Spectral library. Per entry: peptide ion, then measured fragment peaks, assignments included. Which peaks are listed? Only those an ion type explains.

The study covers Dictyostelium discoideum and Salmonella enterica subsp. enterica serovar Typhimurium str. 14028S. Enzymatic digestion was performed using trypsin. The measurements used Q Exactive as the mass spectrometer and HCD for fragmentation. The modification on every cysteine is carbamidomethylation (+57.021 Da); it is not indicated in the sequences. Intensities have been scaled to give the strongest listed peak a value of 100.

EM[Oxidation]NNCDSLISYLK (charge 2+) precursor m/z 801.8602
510.29 ... 100 (y4); 147.11 ... 42 (y1); 260.20 ... 40 (y2); 129.10 ... 31 (y1-18); 259.07 ... 31 (b2-18)
1098.55 ... 29 (y9); 823.49 ... 29 (y7); 623.37 ... 27 (y5); 423.26 ... 25 (y3); 938.52 ... 25 (y8)
130.09 ... 22 (y1-17); 1326.63 ... 22 (y11); 277.09 ... 21 (b2); 136.08 ... 19 (immonium Y); 213.09 ... 17 (b2-64)
647.19 ... 13 (b5-18); 487.16 ... 12 (b4-18); 251.10 ... 11 (internal-SY); 373.12 ... 11 (b3-18); 102.06 ... 11 (a1)
1309.59 ... 5 (y11-17)
Confidence: 0.99

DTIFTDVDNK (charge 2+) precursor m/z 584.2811
120.08 ... 100 (immonium F); 838.39 ... 94 (y7); 691.32 ... 88 (y6); 129.10 ... 87 (y1-18); 312.15 ... 72 (b3-18)
261.16 ... 70 (y2); 147.11 ... 63 (y1); 217.08 ... 56 (b2); 189.09 ... 41 (a2); 199.07 ... 37 (b2-18)
376.18 ... 26 (y3); 330.16 ... 25 (b3); 475.25 ... 25 (y4); 130.09 ... 16 (y1-17)
Confidence: 0.99

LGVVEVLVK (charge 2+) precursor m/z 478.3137
129.10 ... 100 (y1-18); 686.44 ... 92 (y6); 842.53 ... 89 (y8); 147.11 ... 75 (y1); 587.37 ... 55 (y5)
171.11 ... 50 (b2); 143.12 ... 46 (a2); 130.09 ... 34 (y1-17); 441.27 ... 30 (internal-VEVL); 458.33 ... 27 (y4)
359.26 ... 23 (y3); 328.19 ... 22 (internal-VVE); 270.18 ... 22 (b3); 246.18 ... 22 (y2)
Confidence: 0.99

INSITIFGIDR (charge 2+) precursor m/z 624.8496
821.45 ... 100 (y7); 607.32 ... 52 (y5); 175.12 ... 43 (y1); 1021.57 ... 39 (y9); 228.13 ... 34 (b2)
315.16 ... 32 (b3); 720.40 ... 32 (y6); 120.08 ... 31 (immonium F); 297.15 ... 27 (b3-18); 934.54 ... 24 (y8)
187.14 ... 24 (internal-IT-28); 200.14 ... 22 (a2); 460.25 ... 13 (y4); 215.14 ... 12 (internal-IT); 1135.59 ... 10 (y10)
Confidence: 0.99